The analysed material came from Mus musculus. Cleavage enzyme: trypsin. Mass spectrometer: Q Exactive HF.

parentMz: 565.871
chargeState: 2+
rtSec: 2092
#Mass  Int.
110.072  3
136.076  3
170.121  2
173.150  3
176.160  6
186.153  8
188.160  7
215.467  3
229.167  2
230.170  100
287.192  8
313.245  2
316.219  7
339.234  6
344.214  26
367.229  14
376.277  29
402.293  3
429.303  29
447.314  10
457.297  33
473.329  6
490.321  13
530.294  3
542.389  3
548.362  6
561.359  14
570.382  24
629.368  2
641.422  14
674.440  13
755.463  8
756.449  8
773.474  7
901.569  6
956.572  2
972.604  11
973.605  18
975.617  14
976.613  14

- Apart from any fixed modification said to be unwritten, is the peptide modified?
  Yes. Modification entry: a TMT 6/10/11-plex tag on the N-terminus and a TMT 6/10/11-plex tag on K7.

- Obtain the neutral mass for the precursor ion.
  1129.727 Da; that is (m/z − 1.00728) times 2.

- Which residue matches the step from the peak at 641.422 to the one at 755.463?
  That is a gap of 114.041, so it matches asparagine (N) (residue mass 114.043).

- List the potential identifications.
  (tmt)-GGILANK(tmt)
Estimated probability: 99%
Alternative assignments: none in contention

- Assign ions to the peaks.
  230.17,whole tag
287.19,b(1)+
316.22,a(2)+
344.21,b(2)+
376.28,y(1)+
429.30,a(3)+
457.30,b(3)+
490.32,y(2)+
542.39,a(4)+
561.36,y(3)+
570.38,b(4)+
641.42,b(5)+
674.44,y(4)+
755.46,b(6)+

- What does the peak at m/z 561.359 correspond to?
  Ion y(3)+ is the peak at m/z 561.359: the last 3 residues (ANK), charge 1+.

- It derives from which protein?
  Prolyl endopeptidase (Prep, Q9QUR6), residues 517 to 523.

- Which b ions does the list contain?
  b1, b2, b3, b4, b5 and b6.